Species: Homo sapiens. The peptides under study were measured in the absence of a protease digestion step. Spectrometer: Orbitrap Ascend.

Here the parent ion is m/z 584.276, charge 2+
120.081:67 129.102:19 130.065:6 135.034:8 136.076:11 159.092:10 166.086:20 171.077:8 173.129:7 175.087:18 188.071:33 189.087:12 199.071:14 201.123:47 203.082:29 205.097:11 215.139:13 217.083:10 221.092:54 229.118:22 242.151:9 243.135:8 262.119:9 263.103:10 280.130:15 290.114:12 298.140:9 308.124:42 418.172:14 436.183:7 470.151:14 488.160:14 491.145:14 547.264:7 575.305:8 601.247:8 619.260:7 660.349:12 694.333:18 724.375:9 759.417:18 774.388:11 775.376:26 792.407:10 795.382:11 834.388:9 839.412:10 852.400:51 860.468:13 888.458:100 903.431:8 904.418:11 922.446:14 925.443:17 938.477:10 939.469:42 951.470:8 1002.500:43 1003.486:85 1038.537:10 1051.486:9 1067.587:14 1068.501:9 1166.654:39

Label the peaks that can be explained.
205.097 → y1
547.264 → y4
694.333 → y5
795.382 → y6
852.400 → y7
951.470 → y8
217.083 → b2
834.388 → y7-H2O
199.071 → b2-H2O
298.140 → b3-H2O
189.087 → a2
120.081 → immonium F
159.092 → immonium W

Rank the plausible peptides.
1) DTVGTFADRW	near certain
Likely also present: VEFRNLENF/2 at m/z 584.29, with y1 166.086, b2 229.118, y2 280.130, b6 759.417, y6 792.407, b7 888.458, y7 939.469, b8 1002.500